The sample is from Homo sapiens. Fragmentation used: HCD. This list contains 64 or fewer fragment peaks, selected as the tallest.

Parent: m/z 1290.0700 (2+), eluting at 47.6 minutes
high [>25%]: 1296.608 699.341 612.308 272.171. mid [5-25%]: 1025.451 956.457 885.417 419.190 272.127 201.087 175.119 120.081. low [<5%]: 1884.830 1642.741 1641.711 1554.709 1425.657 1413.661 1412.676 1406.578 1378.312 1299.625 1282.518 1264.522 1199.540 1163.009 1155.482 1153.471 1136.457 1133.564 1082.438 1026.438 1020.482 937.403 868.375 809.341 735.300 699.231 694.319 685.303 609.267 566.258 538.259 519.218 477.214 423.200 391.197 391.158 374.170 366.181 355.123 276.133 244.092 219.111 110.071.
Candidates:
1. AEAFFQDQSEEPGWAWSPQDPR as its M+1 isotope [0.90]
Modified residues: none
Bonds covered: 17 of 21
Source protein: LBH domain-containing protein 1 (LBHD1, Q9BQE6)
Organism: Homo sapiens
Measured neutral mass: 2578.125 Da (M+1 peak)
Fragment ions: 272.171 y2+, 612.308 y5+, 1296.608 y11+, 699.341 y6+, 956.457 y8+, 885.417 y7+, 272.127 b3+, 175.119 y1+, 120.081 imm. F, 419.190 b4+, 201.087 b2+, 1641.711 y14+, 276.133 int(FQ), 391.197 a4+, 1425.657 y12+, 566.258 b5+, 1282.518 b11+, 694.319 b6+, 391.158 int(FQD), 809.341 b7+, 1554.709 y13+, 1199.540 y10+, 244.092 int(QD), 685.303 int(PGWAWS), 1153.471 b10+, 423.200 int(FFQ), 1884.830 y16+, 366.181 int(AFF), 937.403 b8+, 219.111 int(AF), 1264.522 b11-H2O+, 1136.457 b10-NH3+, 519.218 int(FQDQ)